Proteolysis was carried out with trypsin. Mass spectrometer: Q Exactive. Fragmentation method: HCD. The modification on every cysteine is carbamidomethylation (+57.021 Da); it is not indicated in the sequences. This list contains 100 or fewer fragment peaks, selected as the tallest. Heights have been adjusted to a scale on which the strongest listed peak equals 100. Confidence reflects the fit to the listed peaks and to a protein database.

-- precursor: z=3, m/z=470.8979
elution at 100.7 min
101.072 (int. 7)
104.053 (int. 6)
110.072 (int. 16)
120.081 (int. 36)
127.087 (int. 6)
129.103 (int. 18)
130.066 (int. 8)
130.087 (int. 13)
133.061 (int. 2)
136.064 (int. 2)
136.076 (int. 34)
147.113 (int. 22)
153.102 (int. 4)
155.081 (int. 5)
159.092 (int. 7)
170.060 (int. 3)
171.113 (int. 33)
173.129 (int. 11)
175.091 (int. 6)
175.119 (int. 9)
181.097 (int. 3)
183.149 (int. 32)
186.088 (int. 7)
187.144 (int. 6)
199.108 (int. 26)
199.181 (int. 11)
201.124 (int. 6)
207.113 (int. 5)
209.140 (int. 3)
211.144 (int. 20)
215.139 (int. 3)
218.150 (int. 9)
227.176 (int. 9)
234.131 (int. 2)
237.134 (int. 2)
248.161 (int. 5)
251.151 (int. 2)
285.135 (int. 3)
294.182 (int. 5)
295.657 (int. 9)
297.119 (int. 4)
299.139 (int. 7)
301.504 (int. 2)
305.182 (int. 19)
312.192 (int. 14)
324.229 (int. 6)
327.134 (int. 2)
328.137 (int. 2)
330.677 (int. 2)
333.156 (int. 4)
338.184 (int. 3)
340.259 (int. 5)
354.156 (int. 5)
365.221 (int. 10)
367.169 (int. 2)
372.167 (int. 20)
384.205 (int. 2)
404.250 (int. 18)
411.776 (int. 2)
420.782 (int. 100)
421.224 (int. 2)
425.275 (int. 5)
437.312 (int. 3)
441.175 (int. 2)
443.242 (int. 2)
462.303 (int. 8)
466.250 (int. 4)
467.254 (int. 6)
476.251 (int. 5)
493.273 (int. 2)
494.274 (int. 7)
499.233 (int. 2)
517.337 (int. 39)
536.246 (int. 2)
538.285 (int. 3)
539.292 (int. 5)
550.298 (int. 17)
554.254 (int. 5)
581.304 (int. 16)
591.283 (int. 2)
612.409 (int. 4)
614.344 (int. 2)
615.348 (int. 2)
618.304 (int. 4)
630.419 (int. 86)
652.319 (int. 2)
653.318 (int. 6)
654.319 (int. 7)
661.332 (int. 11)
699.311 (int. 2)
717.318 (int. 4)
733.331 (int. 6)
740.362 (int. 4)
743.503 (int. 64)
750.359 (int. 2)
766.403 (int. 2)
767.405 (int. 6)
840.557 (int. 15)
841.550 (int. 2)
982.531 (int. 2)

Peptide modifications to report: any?
None.

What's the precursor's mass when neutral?
With 1.00728 as the proton mass, (m/z − 1.00728) × 3 = 1409.672 Da.

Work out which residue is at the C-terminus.
Lysine (K).

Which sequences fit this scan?
* SFHVFDQGQFAK - very high

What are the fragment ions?
147.113,y1 +K
218.150,y2 +A
365.221,y3 +F
493.273,y4 +Q
550.298,y5 +G
372.167,b3 +SFH
618.304,b5 +VF
733.331,b6 +D
367.169,b6++
129.103,y1-H2O
130.087,y1-NH3
201.124,y2-NH3
476.251,y4-NH3
661.332,y6-NH3
653.318,y11-H2O++
354.156,b3-H2O
207.113,a2
101.072,imm. Q
110.072,imm. H
120.081,imm. F

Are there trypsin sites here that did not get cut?
No.

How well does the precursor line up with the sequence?
The calculated m/z equals 470.8982; accordingly, the error equals -0.7 ppm.